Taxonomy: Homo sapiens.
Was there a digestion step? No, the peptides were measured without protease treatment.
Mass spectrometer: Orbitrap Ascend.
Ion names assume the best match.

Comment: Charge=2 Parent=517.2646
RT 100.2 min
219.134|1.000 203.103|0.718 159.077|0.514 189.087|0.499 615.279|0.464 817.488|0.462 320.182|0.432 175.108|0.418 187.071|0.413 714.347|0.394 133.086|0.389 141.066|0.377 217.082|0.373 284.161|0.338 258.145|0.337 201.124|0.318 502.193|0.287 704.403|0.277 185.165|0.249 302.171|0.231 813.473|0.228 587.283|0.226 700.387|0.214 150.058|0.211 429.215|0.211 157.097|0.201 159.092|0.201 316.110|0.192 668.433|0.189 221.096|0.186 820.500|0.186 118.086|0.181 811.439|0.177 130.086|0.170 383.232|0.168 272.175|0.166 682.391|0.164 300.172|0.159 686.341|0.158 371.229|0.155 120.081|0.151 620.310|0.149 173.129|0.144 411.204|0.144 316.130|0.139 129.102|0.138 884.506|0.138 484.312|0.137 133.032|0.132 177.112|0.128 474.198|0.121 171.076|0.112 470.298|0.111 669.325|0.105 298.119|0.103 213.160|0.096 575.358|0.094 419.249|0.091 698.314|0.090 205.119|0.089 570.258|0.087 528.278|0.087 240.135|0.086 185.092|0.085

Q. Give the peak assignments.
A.
* 118.086 = y1
* 219.134 = y2
* 320.182 = y3
* 419.249 = y4
* 187.071 = b2
* 502.193 = b4
* 615.279 = b5
* 714.347 = b6
* 201.124 = y2-18
* 302.171 = y3-18
* 159.077 = a2
* 474.198 = a4
* 587.283 = a5
* 411.204 = internal EWL-18
* 429.215 = internal EWL
* 528.278 = internal EWLV
* 159.092 = imm. W

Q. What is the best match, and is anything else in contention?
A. GEEWLVTTV
Match confidence: high
Runners-up: none
Further peaks fit a co-eluting peptide: SEIEKLLAM, charge 2, m/z 517.28; its peaks: y1 150.058, b2 217.082, y2 221.096, y5 575.358, b6 700.387, y6 704.403, b7 813.473, y7 817.488, b8 884.506